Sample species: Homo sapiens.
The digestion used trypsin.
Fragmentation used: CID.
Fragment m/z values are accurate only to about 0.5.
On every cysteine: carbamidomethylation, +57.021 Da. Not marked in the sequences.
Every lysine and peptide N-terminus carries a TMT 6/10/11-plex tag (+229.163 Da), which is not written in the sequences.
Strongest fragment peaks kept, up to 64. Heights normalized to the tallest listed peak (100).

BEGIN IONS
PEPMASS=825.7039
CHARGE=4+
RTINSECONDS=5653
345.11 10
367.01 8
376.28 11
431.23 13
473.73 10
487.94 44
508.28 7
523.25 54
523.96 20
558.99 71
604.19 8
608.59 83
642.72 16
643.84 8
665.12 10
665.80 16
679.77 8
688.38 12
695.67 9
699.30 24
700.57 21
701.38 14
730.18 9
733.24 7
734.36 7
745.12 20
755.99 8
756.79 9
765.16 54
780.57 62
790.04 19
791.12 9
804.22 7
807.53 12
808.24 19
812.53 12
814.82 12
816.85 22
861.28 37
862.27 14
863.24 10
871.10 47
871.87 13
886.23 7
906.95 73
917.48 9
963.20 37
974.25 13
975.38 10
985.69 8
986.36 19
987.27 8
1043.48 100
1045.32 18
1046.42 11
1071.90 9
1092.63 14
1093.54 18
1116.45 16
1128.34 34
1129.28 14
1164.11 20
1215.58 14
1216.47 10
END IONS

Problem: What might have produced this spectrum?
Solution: MNEEQIAAVCLAVLQALSVLHAQGVIHR (99%)

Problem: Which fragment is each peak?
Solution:
* 780.57 = y7
* 917.48 = y8 +H
* 765.16 = y14^2
* 871.10 = y16^2 +VL
* 906.95 = y17^2 +A
* 963.20 = y18^2 +L
* 1043.48 = y19^2 +C
* 1092.63 = y20^2 +V
* 1128.34 = y21^2 +A
* 1164.11 = y22^2 +A
* 604.19 = b3 +MNE
* 733.24 = b4 +E
* 861.28 = b5 +Q
* 974.25 = b6 +I
* 1045.32 = b7 +A
* 523.25 = b7^2
* 1116.45 = b8 +A
* 1215.58 = b9 +V
* 886.23 = b14^2
* 862.27 = b5 13C
* 975.38 = b6 13C
* 1046.42 = b7 13C

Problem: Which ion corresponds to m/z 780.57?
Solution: m/z 780.57: y7, the last 7 residues (AQGVIHR), charge 1+.

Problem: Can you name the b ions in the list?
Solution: b3, b4, b5, b6, b7, b8, b9 and b14.